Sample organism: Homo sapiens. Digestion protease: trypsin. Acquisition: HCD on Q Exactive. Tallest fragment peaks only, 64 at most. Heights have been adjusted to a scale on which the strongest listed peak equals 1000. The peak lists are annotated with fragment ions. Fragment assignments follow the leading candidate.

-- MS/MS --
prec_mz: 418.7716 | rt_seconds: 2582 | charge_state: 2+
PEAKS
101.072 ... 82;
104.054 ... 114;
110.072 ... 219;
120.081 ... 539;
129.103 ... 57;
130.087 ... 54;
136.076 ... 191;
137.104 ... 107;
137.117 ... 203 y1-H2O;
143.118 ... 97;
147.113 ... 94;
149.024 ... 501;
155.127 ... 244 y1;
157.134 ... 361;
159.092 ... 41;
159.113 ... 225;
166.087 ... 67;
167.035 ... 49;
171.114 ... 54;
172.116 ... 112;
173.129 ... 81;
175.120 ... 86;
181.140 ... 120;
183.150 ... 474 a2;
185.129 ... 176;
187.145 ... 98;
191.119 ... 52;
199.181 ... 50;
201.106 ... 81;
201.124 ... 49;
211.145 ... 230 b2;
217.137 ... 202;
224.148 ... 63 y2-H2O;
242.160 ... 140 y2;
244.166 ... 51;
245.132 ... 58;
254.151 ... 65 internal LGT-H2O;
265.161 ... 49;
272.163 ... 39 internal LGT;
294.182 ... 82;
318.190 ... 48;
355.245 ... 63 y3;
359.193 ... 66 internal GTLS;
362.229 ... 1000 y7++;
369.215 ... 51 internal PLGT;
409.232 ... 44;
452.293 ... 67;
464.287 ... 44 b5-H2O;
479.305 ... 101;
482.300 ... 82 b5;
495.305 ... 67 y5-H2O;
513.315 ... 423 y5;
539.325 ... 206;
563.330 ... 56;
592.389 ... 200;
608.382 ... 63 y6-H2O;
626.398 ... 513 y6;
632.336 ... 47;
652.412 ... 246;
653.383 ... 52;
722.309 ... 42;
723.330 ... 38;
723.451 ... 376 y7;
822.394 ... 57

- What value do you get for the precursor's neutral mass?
  By the relation M = (m/z − 1.00728) × 2, M is 835.529 Da.

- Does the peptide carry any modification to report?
  Yes. Modification(s): a heavy SILAC label on K8.

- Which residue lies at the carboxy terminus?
  Lysine, K.

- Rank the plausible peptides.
  LPLGTLSK(+8.01)
Confidence: confident

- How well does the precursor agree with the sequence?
  Theory gives m/z 418.7702; the error is then +3.3 ppm.

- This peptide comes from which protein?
  mRNA cap guanine-N(7) methyltransferase (RNMT, O43148), residues 451 to 458.